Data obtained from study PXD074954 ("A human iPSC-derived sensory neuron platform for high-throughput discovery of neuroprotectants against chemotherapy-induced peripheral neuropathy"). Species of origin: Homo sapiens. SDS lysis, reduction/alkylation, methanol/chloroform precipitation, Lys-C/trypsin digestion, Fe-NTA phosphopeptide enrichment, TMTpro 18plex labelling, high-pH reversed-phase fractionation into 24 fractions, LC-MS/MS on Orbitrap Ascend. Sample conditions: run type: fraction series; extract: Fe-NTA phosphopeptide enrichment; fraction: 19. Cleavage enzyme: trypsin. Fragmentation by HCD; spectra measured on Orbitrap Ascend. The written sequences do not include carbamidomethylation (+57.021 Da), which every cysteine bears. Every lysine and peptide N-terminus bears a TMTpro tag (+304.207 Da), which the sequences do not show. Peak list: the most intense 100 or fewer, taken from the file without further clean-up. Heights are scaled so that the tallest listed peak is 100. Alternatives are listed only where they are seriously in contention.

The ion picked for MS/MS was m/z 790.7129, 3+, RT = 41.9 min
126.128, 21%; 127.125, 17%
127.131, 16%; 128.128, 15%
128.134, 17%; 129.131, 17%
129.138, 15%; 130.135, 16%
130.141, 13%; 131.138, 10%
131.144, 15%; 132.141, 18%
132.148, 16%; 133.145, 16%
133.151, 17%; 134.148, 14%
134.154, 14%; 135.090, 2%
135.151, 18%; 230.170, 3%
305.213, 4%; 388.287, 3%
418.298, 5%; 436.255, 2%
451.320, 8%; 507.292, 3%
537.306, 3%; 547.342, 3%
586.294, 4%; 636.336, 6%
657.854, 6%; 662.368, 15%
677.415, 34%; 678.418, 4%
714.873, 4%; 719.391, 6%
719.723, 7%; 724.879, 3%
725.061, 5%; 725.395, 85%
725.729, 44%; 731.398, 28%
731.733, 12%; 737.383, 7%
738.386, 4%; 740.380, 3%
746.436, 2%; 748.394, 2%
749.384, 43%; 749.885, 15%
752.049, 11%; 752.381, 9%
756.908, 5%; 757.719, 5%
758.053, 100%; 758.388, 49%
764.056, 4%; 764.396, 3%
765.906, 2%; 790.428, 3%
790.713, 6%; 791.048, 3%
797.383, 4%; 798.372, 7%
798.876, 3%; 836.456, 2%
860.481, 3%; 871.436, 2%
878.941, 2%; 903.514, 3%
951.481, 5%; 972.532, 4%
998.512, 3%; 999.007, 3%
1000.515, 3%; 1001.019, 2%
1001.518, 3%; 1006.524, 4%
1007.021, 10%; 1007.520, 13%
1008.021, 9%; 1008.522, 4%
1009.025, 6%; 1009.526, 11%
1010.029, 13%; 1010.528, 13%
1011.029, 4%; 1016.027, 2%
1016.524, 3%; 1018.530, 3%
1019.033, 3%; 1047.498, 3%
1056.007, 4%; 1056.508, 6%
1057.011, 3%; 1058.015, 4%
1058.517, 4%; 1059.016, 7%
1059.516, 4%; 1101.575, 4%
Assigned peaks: 451.320 [y1 +K] | 677.415 [y3 +PE] | 586.294 [y7^2+] | 418.298 [b1 +L] | 547.342 [b2 +E] | 662.368 [b3 +D] | 903.514 [b5 +QL] | 746.436 [y4-98] | 860.481 [y5-98] | 537.306 [y7-98^2+] | 972.532 [b6-98] | 1101.575 [b7-98] | 657.854 [b9-98^2+] | 714.873 [b10-98^2+] | 798.372 [b11-98^2+] | 758.053 [precursor-98^3+] | 790.713 [precursor^3+] | 305.213 [whole tag] | 126.128 [tag reporter] | 127.125 [tag reporter] | 127.131 [tag reporter] | 128.128 [tag reporter] | 128.134 [tag reporter] | 129.131 [tag reporter] | 129.138 [tag reporter] | 130.135 [tag reporter] | 130.141 [tag reporter] | 131.138 [tag reporter] | 131.144 [tag reporter] | 132.141 [tag reporter] | 132.148 [tag reporter] | 133.145 [tag reporter] | 133.151 [tag reporter] | 134.148 [tag reporter] | 134.154 [tag reporter] | 135.151 [tag reporter] | 678.418 [y3 isotope] | 758.388 [precursor-98^3+ isotope] | 791.048 [precursor^3+ isotope] | 798.876 [b11-98^2+ isotope]
Suggested sequence: LEDQLS[+79.9663]EGRNS[+79.9663]PEK (confident)
Modifications: phosphorylation on S6 and phosphorylation on S11
Theoretical neutral mass: 2369.1162 Da
Source protein: Zinc finger protein 318 (ZNF318, Q5VUA4)
Residues: 1233-1246
Neutral mass: 2369.117 Da